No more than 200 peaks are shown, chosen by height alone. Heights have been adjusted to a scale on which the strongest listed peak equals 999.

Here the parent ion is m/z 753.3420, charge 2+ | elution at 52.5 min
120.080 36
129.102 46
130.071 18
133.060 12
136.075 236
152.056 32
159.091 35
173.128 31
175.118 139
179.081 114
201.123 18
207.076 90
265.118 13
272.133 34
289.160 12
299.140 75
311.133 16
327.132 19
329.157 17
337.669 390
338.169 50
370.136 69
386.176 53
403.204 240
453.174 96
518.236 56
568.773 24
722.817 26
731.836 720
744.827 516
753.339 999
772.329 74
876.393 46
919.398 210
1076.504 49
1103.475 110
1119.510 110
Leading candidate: [Carbamyl]-YYTVFDRDNNR [strong, 90%]
Modified residues: carbamylation on the N-terminus | Theoretical neutral mass: 1504.6695 Da | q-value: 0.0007 | Source protein: Cathepsin D (CTSD, P07339) | Location: 393-403 | Species: Homo sapiens | Observed mass: 1504.669 Da | Residues the ladder does not order: T3-D6
Assigned peaks:
- immonium F, 120.080
- immonium Y, 136.075
- int. TV-CO, 173.128
- y1, 175.118
- a1, 179.081
- int. TV, 201.123
- b1, 207.076
- int. YT, 265.118
- y2-NH3, 272.133
- y2, 289.160
- y5-NH3^2+, 329.157
- y5^2+, 337.669
- y5^2+ M+1, 338.169
- b2, 370.136
- y3-NH3, 386.176
- y3, 403.204
- b3-H2O, 453.174
- y4, 518.236
- y9^2+, 568.773
- precursor-NH3^2+, 744.827
- precursor^2+, 753.339
- y6-NH3, 772.329
- y7-NH3, 919.398
- b8, 1103.475
- y9-NH3, 1119.510

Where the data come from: The specimen is from Homo sapiens. The digestion used trypsin. Instrument: Q Exactive Plus.